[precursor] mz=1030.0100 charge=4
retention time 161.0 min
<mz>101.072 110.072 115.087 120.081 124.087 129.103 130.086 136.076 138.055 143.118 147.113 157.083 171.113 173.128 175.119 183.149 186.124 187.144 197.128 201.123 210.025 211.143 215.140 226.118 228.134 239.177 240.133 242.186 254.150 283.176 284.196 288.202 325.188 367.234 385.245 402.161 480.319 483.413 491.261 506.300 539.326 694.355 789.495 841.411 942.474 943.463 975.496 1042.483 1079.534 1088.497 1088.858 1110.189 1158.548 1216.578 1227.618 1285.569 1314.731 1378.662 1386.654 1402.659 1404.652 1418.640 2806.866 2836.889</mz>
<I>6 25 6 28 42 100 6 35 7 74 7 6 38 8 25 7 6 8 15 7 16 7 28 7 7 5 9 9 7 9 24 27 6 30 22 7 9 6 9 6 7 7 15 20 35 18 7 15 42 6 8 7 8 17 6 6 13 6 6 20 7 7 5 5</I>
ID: GILTLKYPMEHGIITNWDDM(ox)EKIWHHTFYNELR
Conf.: low, 50%
Alternative assignments: GILTLKYPM(ox)EHGIITNWDDMEKIWHHTFYNELR [low, 40%]
Neutral mass: 4116.011 Da
Ions assigned, taking the likeliest candidate:
175.12  y1
288.20  y2
694.36  y5
841.41  y6
942.47  y7
1079.53  y8
1216.58  y9
1402.66  y10
1110.19  y26(3+)
171.11  b2
284.20  b3
385.25  b4
789.50  b7
367.23  b4-H2O
480.32  b5-H2O
143.12  a2
187.14  int LT-CO
197.13  int LT-H2O
215.14  int LT
242.19  int LK
506.30  int TLKY
110.07  immonium H
120.08  immonium F
136.08  immonium Y

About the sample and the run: The sample analysed here came from Homo sapiens. Experimental condition: material: peripheral blood mononuclear cells; treatment: inflammatory stimulation; extract: cytoplasmic protein fraction; method: Q Exactive, shotgun LC-MS/MS. Digestion of the proteins employed trypsin. Method used for fragmentation: HCD.